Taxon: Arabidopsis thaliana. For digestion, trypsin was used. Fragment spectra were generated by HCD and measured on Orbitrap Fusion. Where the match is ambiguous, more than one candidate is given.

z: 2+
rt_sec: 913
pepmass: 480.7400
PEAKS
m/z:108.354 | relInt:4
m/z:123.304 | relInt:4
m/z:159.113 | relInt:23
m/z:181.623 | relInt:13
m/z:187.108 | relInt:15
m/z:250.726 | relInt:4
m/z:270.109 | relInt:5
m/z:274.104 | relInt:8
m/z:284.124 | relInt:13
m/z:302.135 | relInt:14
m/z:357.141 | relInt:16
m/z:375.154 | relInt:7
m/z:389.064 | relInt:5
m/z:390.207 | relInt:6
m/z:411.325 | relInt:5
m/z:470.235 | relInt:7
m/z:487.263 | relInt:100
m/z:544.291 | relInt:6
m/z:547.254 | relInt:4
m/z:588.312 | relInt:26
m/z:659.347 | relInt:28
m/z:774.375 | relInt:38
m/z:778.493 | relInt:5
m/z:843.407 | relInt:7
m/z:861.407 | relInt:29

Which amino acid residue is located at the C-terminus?
It is arginine (R).

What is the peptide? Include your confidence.
1) VSDATPSAGR [confident]

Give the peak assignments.
159.11 is a2, 187.11 is b2, 274.10 is int. SDA, 284.12 is b3-H2O, 302.14 is b3, 375.15 is int. SDAT, 390.21 is y4, 470.24 is y5-NH3, 487.26 is y5, 588.31 is y6, 659.35 is y7, 774.38 is y8, 861.41 is y9

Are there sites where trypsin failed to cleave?
No missed sites.